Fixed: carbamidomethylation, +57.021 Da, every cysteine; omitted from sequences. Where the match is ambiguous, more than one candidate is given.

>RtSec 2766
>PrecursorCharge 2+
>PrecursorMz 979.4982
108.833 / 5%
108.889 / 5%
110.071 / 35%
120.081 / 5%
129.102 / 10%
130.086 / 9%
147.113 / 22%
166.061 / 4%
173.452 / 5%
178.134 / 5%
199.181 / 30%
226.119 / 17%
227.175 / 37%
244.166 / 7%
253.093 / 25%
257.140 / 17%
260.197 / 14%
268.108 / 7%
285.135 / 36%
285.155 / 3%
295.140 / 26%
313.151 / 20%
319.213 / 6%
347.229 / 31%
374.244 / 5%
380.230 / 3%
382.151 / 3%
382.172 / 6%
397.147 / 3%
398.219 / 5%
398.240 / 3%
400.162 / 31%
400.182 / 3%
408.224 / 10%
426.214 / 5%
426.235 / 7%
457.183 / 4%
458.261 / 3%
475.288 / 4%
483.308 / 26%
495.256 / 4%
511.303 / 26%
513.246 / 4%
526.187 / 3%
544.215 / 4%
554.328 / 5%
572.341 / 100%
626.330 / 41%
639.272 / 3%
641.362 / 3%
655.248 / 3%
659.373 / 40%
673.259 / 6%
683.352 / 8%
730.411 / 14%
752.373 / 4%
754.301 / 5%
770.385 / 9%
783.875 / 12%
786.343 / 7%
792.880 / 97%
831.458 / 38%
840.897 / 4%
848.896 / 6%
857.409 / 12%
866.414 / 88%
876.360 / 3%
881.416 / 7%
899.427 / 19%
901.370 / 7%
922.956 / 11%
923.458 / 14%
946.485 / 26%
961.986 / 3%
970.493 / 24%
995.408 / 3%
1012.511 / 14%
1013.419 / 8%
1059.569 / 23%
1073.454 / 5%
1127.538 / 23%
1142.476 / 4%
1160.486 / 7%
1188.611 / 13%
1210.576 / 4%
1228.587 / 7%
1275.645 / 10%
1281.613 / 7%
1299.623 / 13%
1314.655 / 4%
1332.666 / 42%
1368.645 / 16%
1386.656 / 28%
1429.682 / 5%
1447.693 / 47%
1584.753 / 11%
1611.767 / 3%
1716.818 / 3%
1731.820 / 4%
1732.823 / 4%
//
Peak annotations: y5 = 572.341; y15^2+ = 792.880; y16^2+ = 866.414; y14 = 1447.693; y13 = 1332.666; b5 = 626.330; y6 = 659.373; y8 = 831.458; b2 = 227.175; internal-FH = 285.135; immonium H = 110.071; internal-FHD = 400.162; y3 = 347.229; a2 = 199.181; b13 = 1386.656; y9 = 946.485; b4 = 511.303; internal-SPQ-18 = 295.140; a4 = 483.308; internal-HD = 253.093; precursor-18^2+ = 970.493; b10 = 1127.538; y10 = 1059.569; y1 = 147.113; internal-SPQ = 313.151; b8 = 899.427; internal-FH-28 = 257.140; internal-PQ = 226.119; b13-18 = 1368.645; y2 = 260.197; y17^2+ iso1 = 923.458; y7 = 730.411; b9 = 1012.511; b12 = 1299.623; y11 = 1188.611; y15-18^2+ = 783.875; y16-18^2+ = 857.409; y17^2+ = 922.956; y15 = 1584.753; y12 = 1275.645; y1-18 = 129.102; b7 = 770.385; y1-17 = 130.086; b6 = 683.352; b11 = 1228.587; b12-18 = 1281.613; internal-PQSI = 426.235; b8-18 = 881.416; immonium F = 120.081; y14-18 = 1429.682; internal-IFH = 398.219; b3 = 374.244; y5-18 = 554.328; y4 = 475.288; b7-18 = 752.373; internal-IFHD = 513.246; y16 iso1 = 1732.823; b16-18^2+ = 840.897; internal-FHDG = 457.183; y16 = 1731.820; y13-18 = 1314.655; b11-18 = 1210.576; y6-18 = 641.362; b15 = 1611.767; internal-SPQS = 400.182; y4-17 = 458.261; internal-HDGS = 397.147
Potential peptides: {"IIFHDGSELDTASPQSIK": "99%"}
Modified residues: none
Mass error: +1.3 ppm
Intensity explained: 89%
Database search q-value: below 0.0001
From protein: D-lactate dehydrogenase (cytochrome) (SMUL_0787, A0AA86DYV9)

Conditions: Organisms in this study: Sulfurospirillum multivorans and Sulfurospirillum cavolei NBRC 109482. Proteins were digested with trypsin. Instrument: Orbitrap Fusion; fragmentation: HCD.